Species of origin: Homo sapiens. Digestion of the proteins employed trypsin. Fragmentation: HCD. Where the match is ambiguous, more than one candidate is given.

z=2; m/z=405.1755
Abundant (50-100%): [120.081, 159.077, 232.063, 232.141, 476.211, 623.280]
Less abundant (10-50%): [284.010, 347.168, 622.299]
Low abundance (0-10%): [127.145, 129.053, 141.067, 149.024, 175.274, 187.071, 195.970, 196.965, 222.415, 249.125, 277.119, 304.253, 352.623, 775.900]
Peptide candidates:
  DAFEN[Deamidated]GR (99%)
Mods: deamidation on N5; Mass error: +1.6 ppm; Intensity explained: 68%; Protein match: Cytosolic 10-formyltetrahydrofolate dehydrogenase (ALDH1L1, O75891); Species: Homo sapiens; Residues the ladder does not order: D1-A2, G6-R7
Annotation: 120.081: immonium F; 159.077: a2+; 187.071: b2+; 232.141: y2+; 249.125: FE-CO internal; 277.119: FE internal; 347.168: y3+; 476.211: y4+; 623.280: y5+